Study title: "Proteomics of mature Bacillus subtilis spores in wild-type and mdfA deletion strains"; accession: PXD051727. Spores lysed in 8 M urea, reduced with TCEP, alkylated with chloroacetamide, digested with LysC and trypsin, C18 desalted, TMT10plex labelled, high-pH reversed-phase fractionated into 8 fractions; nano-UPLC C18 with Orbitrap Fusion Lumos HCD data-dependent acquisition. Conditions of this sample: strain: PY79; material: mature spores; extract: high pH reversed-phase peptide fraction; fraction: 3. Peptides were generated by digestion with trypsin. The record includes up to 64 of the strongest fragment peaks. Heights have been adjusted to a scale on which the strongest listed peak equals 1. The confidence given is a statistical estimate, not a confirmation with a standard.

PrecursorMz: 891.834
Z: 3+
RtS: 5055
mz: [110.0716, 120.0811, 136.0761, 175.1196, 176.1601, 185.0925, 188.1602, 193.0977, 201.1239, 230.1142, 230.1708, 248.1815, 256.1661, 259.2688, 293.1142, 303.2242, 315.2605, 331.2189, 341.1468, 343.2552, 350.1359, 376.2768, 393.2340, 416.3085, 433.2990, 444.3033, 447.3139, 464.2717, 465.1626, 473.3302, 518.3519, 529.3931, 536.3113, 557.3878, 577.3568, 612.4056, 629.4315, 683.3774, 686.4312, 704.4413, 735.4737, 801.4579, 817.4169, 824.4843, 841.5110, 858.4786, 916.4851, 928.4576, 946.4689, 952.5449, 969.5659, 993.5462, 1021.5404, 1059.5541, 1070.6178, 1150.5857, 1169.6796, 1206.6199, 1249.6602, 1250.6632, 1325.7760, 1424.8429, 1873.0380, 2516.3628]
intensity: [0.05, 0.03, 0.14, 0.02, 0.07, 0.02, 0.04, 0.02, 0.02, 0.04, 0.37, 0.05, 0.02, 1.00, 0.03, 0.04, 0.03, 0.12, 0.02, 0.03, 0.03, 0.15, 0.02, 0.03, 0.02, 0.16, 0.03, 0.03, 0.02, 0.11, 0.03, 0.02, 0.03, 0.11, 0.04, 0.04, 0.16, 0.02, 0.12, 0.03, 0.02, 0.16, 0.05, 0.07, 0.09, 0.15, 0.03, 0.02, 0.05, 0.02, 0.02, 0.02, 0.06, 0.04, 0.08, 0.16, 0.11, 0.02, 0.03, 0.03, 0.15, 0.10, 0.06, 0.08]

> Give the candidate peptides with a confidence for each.
[TMT6plex]-TLIEDGYEVVGVVTQPDRPK[TMT6plex] (99%)

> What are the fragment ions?
y1	376.2768
y2	473.3302
y3	629.4315
y5	841.5110
y6	969.5659
y7	1070.6178
y8	1169.6796
y10	1325.7760
y11	1424.8429
y15	1873.0380
b1	331.2189
b2	444.3033
b3	557.3878
b4	686.4312
b5	801.4579
b6	858.4786
b7	1021.5404
b8	1150.5857
b9	1249.6602
y3-NH3	612.4056
y5-NH3	824.4843
y6-NH3	952.5449
a1	303.2242
a2	416.3085
a3	529.3931
a7	993.5462
int(VT)	201.1239
int(TQ)	230.1142
int(VVG)	256.1661
int(YE)	293.1142
int(QPD)	341.1468
int(GYE)	350.1359
int(EDGY)	465.1626
immonium Y	136.0761
whole tag	230.1708
b9 isotope	1250.6632

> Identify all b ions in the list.
b1, b2, b3, b4, b5, b6, b7, b8 and b9.

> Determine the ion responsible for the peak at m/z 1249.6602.
The signal at m/z 1249.6602 is annotated b9: the first 9 residues (TLIEDGYEV), charge 1+.

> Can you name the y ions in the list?
y1, y2, y3, y5, y6, y7, y8, y10, y11 and y15.

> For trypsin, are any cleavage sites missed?
It has none.